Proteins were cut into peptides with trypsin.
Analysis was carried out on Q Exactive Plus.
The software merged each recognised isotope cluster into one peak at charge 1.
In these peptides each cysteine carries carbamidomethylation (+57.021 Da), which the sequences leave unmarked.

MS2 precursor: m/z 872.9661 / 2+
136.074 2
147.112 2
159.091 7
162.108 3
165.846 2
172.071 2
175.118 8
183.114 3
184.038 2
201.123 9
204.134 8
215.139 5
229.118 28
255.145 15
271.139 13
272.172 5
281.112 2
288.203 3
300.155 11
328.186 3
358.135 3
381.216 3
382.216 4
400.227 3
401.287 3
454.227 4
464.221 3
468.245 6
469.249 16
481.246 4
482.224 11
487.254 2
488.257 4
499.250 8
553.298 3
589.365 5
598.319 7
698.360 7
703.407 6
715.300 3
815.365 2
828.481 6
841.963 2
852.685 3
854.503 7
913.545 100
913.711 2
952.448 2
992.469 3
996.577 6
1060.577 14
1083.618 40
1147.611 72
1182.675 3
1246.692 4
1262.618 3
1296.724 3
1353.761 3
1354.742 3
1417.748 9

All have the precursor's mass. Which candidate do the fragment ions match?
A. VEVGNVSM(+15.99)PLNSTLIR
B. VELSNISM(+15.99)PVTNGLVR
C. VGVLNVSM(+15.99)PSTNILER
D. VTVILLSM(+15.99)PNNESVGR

Candidate A.

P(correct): 99%
Assigned peaks: internal-GN 172.071; y1 175.118; a2 201.123; internal-TL 215.139; b2 229.118; internal-VGN 271.139; y2 288.203; b3 328.186; y3 401.287; b5-NH3 482.224; b5 499.250; y5 589.365; b6 598.319; y6 703.407; b8-NH3 815.365; y8 913.545; y9-CH4SO 996.577; y9 1060.577; y10-CH4SO 1083.618; y10 1147.611; y11-CH4SO 1182.675; y11 1246.692; y12-CH4SO 1296.724; y13 1417.748